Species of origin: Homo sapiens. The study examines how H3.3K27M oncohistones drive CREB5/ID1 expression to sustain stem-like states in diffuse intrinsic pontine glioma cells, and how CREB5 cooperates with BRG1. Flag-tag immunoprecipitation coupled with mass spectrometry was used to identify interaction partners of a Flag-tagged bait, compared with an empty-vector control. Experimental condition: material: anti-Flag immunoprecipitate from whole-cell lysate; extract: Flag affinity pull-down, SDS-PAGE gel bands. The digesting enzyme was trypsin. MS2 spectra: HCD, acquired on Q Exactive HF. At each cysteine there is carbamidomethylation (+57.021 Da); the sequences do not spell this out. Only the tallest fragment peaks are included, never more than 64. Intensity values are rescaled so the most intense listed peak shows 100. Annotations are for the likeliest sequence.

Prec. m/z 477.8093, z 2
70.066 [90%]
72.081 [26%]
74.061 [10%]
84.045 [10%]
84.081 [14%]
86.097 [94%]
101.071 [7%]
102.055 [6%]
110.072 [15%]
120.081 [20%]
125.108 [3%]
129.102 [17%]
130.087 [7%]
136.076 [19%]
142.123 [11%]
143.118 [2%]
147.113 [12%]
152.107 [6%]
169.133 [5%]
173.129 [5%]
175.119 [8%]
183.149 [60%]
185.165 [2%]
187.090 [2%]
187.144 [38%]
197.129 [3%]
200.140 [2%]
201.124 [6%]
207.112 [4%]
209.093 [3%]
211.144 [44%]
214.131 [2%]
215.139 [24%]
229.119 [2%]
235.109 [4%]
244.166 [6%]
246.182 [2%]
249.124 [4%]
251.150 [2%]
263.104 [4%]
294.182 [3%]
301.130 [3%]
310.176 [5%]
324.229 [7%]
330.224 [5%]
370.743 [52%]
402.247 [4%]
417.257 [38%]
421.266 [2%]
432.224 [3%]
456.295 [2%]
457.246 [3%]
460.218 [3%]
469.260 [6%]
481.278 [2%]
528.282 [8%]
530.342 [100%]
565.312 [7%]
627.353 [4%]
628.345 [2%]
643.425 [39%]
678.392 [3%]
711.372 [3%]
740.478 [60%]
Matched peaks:
- 530.342: y4
- 86.097: immonium L/I
- 70.066: immonium P
- 740.478: y6
- 183.149: internal PI-CO
- 370.743: y6^2
- 211.144: internal PI
- 643.425: y5
- 417.257: y3
- 187.144: a2
- 215.139: b2
- 84.081: immonium K-NH3
- 74.061: immonium T
- 175.119: y1
- 324.229: internal PIL
- 197.129: b2-H2O
- 294.182: b3-H2O
- 421.266: y7^2
Possible peptides: {"LTPILKNR": 0.99}
Modifications: none
Chemical formula: C43H79N13O11
Error: +1.9 ppm
Intensity explained: 71%
Bonds covered: 6 of 7
From protein: Splicing factor 3B subunit 1 (SF3B1, O75533)
Organism: Homo sapiens
Order not fixed by the main ion series: K6-N7